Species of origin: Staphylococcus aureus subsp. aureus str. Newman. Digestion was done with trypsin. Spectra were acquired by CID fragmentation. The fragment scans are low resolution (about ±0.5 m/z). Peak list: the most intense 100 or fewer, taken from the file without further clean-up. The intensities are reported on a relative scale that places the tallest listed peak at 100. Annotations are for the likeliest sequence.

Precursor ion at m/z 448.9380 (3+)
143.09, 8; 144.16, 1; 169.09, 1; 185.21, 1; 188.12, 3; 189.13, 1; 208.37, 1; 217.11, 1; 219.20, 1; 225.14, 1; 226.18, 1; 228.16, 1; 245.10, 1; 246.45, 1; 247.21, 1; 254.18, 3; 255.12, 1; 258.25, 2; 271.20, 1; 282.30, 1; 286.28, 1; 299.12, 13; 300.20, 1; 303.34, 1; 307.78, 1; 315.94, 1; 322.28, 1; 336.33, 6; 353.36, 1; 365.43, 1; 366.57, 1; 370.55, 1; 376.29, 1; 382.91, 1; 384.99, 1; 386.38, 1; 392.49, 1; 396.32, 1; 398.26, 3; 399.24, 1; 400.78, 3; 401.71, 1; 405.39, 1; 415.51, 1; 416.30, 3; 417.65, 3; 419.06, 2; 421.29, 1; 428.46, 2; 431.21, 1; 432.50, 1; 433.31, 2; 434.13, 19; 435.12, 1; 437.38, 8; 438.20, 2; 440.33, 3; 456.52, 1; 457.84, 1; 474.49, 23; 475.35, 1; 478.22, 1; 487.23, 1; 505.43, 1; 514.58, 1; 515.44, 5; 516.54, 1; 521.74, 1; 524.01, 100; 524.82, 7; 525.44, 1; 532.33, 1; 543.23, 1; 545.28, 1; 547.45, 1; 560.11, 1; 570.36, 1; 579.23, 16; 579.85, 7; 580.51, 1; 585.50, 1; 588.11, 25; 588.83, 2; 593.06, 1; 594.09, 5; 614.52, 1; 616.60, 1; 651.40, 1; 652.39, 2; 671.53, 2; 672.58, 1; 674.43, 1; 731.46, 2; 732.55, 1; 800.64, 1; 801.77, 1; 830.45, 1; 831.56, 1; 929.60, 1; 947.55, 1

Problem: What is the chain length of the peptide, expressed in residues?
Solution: Its length is 11 residues.

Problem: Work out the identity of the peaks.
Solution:
* 143.09 = a1+
* 299.12 = b2+
* 336.33 = y6++
* 398.26 = b3+
* 399.24 = b3+ 13C
* 400.78 = y7++
* 416.30 = y3+
* 474.49 = y8++
* 515.44 = y4+
* 516.54 = y4+ 13C
* 524.01 = y9++
* 579.23 = y10-H2O++ or y10-NH3++
* 588.11 = y10++
* 671.53 = y6+
* 672.58 = y6+ 13C

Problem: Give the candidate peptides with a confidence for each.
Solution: [+57.0215]-IQVFEGVVIKR, fairly high

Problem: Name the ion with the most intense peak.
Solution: The peak at m/z 524.01 is y9++: the last 9 residues (VFEGVVIKR), charge 2+.

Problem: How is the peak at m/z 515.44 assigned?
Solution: The ion at m/z 515.44 is y4+, corresponding to the last 4 residues (VIKR), charge 1+.